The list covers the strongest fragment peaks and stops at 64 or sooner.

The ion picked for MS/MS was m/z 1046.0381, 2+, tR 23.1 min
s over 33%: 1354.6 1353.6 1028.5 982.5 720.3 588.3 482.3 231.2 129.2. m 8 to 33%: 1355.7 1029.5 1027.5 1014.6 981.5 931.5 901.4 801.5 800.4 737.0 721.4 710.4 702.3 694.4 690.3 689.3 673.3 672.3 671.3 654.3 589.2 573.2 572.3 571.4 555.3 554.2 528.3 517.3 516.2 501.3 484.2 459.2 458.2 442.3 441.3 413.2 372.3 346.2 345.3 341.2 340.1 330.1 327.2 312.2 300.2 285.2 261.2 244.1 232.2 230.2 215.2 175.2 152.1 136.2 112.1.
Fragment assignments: 588.3 = y5 | 1353.6 = y12 | 1354.6 = y12 13C | 720.3 = b6-H2O | 800.4 = y7 | 589.2 = y5 13C | 175.2 = y1 | 501.3 = y4 | 801.5 = y7 13C | 901.4 = y8 | 215.2 = a2 | 1014.6 = y9 | 710.4 = a6 | 981.5 = y17 2+ | 285.2 = y2-H2O | 372.3 = b3 | 484.2 = y4-NH3
Call: ELETKHPELITPDSPTQR [0.99]
Formula: C90H147N25O32
Precursor mass error: -1.3 ppm
Share of listed intensity explained: 36%
Cleavages seen: 9 of 17
Residues the ladder does not order: L2-E3, T4-H6, P7-L9, P12-D13, P15-Q17

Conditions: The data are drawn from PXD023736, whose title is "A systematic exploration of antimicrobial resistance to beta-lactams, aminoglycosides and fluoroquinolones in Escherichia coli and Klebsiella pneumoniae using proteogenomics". The sample material stems from Escherichia coli. Recorded for this sample: material: cell pellet; medium: Mueller-Hinton II broth; time: overnight culture. Protease used: trypsin. The spectra come from Orbitrap Fusion Lumos, and fragmentation was by HCD. Low-resolution MS/MS; allow 0.5 m/z on fragment masses.